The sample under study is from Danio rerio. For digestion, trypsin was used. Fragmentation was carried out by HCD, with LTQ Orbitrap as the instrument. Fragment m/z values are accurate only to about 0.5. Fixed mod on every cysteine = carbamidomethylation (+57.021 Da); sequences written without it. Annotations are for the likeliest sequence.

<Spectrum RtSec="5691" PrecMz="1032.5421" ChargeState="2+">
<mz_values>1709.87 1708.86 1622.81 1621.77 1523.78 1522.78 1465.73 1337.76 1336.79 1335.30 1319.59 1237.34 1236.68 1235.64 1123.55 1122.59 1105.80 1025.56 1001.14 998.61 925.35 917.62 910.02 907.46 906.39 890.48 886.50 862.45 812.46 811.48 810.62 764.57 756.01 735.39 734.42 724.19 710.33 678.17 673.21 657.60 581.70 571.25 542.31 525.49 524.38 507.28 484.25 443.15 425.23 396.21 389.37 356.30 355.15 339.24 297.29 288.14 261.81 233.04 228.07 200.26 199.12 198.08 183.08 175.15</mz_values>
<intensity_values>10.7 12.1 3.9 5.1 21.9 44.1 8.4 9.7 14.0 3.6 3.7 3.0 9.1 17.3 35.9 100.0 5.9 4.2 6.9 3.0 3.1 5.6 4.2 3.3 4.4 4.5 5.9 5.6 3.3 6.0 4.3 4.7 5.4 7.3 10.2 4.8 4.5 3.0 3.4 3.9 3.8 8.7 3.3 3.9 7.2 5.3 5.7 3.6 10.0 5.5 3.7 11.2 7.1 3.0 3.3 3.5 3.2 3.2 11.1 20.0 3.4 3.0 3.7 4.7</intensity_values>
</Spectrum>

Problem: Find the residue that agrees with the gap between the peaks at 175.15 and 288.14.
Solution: Peak-to-peak difference 112.99; matches leucine or isoleucine (L/I), residue mass 113.08.

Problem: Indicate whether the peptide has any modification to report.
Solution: None.

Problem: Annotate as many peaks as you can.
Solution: y1 +R 175.15, y2 +L 288.14, y4 +PV 484.25, y6 +YS 734.42, y7 +Q 862.45, y8 +Y 1025.56, y9 +P 1122.59, y10 +L 1235.64, y11 +T 1336.79, y12 +E 1465.73, y13 +G 1522.78, y14 +V 1621.77, y15 +S 1708.86, b2 +NI 228.07, b3 +Q 356.30, b4 +S 443.15, b5 +V 542.31, y11-NH3 1319.59, b3-NH3 339.24, b4-H2O 425.23, b5-H2O 524.38, b7-H2O 710.33, b9-NH3 925.35, a2 200.26, y5 or a6 571.25, y9 iso1 1123.55, y10 iso1 1236.68, y11 iso1 1337.76, y13 iso1 1523.78, y14 iso1 1622.81, y15 iso1 1709.87

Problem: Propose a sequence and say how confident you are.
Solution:
1. NIQSVGETLPYQYSPVLR [99%]

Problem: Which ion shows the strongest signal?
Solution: The ion y9 accounts for m/z 1122.59: the last 9 residues (PYQYSPVLR), charge 1+.

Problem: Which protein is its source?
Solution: FRAS1-related extracellular matrix protein 2a isoform X1 (frem2a, A0ACD6B5C5), residues 2546 to 2563.

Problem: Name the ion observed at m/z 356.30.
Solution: The peak at m/z 356.30 is b3: the first 3 residues (NIQ), charge 1+.

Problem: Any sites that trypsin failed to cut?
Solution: None were missed.